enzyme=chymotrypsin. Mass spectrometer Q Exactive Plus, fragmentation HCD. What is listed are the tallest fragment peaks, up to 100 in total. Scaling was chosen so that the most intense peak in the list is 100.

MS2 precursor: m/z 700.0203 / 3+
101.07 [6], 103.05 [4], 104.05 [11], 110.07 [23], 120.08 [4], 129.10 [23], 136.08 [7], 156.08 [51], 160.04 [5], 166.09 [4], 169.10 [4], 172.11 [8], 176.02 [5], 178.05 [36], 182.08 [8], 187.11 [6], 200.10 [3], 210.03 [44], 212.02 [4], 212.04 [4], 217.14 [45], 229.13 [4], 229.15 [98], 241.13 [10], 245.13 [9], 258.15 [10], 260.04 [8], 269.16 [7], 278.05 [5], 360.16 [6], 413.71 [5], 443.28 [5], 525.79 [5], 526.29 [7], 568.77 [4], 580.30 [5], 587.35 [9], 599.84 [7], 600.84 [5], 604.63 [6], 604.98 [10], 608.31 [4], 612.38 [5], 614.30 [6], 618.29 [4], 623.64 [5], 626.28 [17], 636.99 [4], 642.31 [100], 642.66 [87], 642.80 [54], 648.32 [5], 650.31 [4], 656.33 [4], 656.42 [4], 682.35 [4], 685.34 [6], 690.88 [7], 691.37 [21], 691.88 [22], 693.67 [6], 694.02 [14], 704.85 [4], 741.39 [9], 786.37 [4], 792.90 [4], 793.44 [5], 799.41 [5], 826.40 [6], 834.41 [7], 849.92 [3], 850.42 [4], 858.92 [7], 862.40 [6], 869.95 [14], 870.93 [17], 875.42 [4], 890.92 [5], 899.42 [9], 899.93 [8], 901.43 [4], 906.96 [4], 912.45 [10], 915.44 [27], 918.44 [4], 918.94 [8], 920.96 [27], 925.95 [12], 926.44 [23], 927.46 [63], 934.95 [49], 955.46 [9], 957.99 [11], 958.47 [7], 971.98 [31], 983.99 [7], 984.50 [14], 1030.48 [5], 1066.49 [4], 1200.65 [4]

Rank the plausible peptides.
MIDAADREKIEASRNELH, probability 90%

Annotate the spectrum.
104.05 (imm(M)), 110.07 (imm(H)), 156.08 (y1), 217.14 (a2), 245.13 (b2), 269.16 (y2), 360.16 (b3), 413.71 (y7^2), 580.30 (y15^3), 694.02 (p-H2O^3), 741.39 (y12^2), 826.40 (y7), 834.41 (y14^2), 869.95 (y15^2), 915.44 (b16^2), 918.44 (y16-H2O^2), 918.94 (y16-NH3^2), 927.46 (y16^2), 955.46 (y8), 971.98 (b17^2), 983.99 (y17^2)